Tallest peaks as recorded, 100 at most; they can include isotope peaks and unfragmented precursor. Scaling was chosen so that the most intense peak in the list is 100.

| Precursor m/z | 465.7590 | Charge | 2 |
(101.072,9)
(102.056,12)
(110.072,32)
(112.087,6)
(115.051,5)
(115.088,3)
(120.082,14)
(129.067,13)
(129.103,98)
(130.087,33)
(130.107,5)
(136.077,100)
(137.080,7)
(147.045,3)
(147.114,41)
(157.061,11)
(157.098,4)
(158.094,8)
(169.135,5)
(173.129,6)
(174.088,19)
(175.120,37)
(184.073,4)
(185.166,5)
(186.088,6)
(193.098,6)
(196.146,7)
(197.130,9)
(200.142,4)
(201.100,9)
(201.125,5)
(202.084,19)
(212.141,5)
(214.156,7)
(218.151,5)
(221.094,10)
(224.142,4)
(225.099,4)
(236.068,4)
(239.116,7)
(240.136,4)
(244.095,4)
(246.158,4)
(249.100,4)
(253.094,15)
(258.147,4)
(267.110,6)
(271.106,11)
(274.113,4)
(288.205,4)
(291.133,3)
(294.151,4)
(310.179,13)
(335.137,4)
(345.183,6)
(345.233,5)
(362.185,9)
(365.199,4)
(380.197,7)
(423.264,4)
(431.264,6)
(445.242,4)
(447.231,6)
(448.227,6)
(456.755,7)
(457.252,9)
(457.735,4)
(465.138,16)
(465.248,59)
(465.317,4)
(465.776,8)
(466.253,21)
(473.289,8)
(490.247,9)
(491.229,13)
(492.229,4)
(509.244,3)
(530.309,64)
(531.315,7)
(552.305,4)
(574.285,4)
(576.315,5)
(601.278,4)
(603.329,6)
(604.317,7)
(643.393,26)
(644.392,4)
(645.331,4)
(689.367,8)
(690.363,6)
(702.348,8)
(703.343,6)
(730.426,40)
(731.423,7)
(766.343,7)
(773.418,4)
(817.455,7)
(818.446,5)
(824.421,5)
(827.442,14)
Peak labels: 147.114 -> y1 | 310.179 -> y2 | 423.264 -> y3 | 552.305 -> y4 | 689.367 -> y5 | 345.183 -> y5++ | 129.103 -> y1-H2O | 130.087 -> y1-NH3 | 224.142 -> b2-H2O | 362.185 -> b3-NH3 | 490.247 -> b4-H2O | 491.229 -> b4-NH3 | 603.329 -> b5-H2O | 604.317 -> b5-NH3 | 101.072 -> a1 | 214.156 -> a2 | 456.755 -> p-H2O++ | 380.197 -> int. IHE | 102.056 -> imm(E) | 110.072 -> imm(H) | 136.077 -> imm(Y) | 130.107 -> y1-H2O isotope | 137.080 -> imm(Y) isotope | 492.229 -> b4-NH3 isotope
Candidate: QIHEIYK (prob. 0.95)
Calculated monoisotopic mass: 929.4971 Da; Precursor error: +6.8 ppm; Backbone bonds with an ion: 5 of 6; Precursor neutral mass: 929.503 Da; Order taken from the database: Q1-I2
Further peaks fit a co-eluting peptide: NSSIGQVAR, 2+, precursor 466.25. Ions: 175.120 -> y1 | 202.084 -> b2 | 246.158 -> y2 | 473.289 -> y4 | 530.309 -> y5 | 643.393 -> y6 | 730.426 -> y7 | 817.455 -> y8

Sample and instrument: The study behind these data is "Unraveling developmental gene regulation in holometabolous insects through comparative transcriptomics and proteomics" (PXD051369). The sample originates from Bombyx mori. The sample: material: whole animal; time: egg, freshly laid (white); stage: egg. Proteins were subjected to digestion with trypsin. Run on Orbitrap Exploris 480, fragmented with HCD.